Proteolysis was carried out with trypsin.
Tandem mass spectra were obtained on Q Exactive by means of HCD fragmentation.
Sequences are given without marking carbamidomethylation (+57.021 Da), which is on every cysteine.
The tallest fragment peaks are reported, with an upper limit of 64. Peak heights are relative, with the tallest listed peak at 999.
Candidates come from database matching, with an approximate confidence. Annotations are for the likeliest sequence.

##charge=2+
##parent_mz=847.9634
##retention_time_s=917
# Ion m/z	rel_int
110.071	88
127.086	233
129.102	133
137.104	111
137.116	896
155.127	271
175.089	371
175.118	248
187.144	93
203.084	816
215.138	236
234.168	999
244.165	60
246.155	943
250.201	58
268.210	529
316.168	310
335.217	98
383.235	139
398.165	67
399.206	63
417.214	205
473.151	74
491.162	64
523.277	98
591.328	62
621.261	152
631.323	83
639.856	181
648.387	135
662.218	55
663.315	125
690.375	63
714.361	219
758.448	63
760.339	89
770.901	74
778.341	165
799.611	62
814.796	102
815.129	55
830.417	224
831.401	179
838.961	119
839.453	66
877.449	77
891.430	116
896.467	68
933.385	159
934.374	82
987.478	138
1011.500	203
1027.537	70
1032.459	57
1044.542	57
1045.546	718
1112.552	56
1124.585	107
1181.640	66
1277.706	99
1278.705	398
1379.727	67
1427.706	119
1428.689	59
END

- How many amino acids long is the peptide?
  The peptide is 16 residues long.

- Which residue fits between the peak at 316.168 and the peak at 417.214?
  The gap amounts to 101.046; the matching residue is threonine (T) at residue mass 101.048.

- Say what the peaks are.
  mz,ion
155.127,y1
268.210,y2
383.235,y3
648.387,y5
877.449,y8
1045.546,y10
523.277,y10^2
591.328,y11^2
1278.705,y12
639.856,y12^2
690.375,y13^2
203.084,b2
316.168,b3
417.214,b4
1427.706,b14
714.361,b14^2
770.901,b15^2
137.116,y1-H2O
250.201,y2-H2O
1027.537,y10-H2O
399.206,b4-H2O
175.089,a2
838.961,p-H2O^2
839.453,p-NH3^2
187.144,internal-LT-CO
215.138,internal-LT
234.168,internal-PK[Label:13C(6)15N(2)]
335.217,internal-TPK[Label:13C(6)15N(2)]
398.165,internal-PAGGD

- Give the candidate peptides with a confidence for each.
  AMLTPK[Label:13C(6)15N(2)]PAGGDEK[Label:13C(6)15N(2)]DIK[Label:13C(6)15N(2)] (0.99)

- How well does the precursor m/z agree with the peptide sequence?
  The error is -0.7 ppm relative to the theoretical m/z of 847.9640.

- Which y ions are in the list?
  y1, y2, y3, y5, y8, y10, y11, y12 and y13.